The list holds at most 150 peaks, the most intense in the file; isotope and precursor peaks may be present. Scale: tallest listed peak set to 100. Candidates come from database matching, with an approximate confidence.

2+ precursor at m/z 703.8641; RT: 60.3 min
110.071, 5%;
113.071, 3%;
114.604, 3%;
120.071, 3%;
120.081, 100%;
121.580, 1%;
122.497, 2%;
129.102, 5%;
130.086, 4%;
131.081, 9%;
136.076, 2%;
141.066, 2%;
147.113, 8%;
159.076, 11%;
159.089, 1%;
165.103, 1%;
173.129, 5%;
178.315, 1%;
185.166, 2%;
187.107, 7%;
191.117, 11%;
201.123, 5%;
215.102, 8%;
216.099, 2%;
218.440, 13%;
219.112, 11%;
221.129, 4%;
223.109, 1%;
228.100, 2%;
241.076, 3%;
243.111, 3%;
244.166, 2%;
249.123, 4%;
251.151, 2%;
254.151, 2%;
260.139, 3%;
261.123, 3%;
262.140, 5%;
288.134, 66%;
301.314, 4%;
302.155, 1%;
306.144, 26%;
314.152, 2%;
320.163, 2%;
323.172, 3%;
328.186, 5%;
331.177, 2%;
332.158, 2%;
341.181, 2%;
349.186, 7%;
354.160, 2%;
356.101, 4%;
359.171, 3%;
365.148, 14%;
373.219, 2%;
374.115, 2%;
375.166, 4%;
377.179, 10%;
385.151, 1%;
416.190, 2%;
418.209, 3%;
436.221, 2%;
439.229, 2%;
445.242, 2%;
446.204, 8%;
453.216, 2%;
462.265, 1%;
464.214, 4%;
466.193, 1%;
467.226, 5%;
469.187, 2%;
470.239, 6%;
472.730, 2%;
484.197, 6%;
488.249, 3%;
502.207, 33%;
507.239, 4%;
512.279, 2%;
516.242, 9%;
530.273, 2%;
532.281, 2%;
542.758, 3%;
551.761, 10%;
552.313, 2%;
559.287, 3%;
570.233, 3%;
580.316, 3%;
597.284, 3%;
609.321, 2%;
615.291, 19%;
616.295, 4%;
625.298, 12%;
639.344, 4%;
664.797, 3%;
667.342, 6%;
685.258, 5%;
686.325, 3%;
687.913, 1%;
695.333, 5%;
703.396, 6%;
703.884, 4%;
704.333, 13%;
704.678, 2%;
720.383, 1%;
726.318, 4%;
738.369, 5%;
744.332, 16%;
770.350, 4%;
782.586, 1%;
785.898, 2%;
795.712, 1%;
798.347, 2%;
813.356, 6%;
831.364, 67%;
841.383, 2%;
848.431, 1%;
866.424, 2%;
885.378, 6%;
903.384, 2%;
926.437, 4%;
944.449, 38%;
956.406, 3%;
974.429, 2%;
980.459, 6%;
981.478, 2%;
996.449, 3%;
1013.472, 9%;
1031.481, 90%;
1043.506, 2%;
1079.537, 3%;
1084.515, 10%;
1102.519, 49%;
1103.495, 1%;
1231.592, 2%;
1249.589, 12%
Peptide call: DVIVNQEGEYIK
Probability correct: 0.90
Precursor mass error: +3.4 ppm | Matched intensity: 6% | Bonds covered: 7 of 11 | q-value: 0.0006 | Taxon: Mus musculus | Measured neutral mass: 1405.714 Da | Residues whose order the peaks leave open: D1-V2, G8-I11
Ions assigned:
147.113 → y1
215.102 → b2
187.107 → a2
980.459 → y8
328.186 → b3
129.102 → y1-H2O
738.369 → y6
130.086 → y1-NH3
1079.537 → y9
136.076 → imm. Y
609.321 → y5
866.424 → y7
Another precursor seems to contribute: GTFASLSELHCDK, 2+, precursor 704.33. Ions: b2 159.076, y2 262.140, b3 306.144, y3 365.148, b4 377.179, b5 464.214, y4 502.207, y5 615.291, y6 744.332, y7 831.364, y8 944.449, y9 1031.481, y10 1102.519, y11 1249.589

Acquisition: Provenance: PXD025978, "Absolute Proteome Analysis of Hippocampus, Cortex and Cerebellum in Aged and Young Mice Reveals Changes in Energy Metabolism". The sample comes from Mus musculus. Digestion of the proteins employed trypsin. Acquisition details: instrument Q Exactive HF, fragmentation HCD.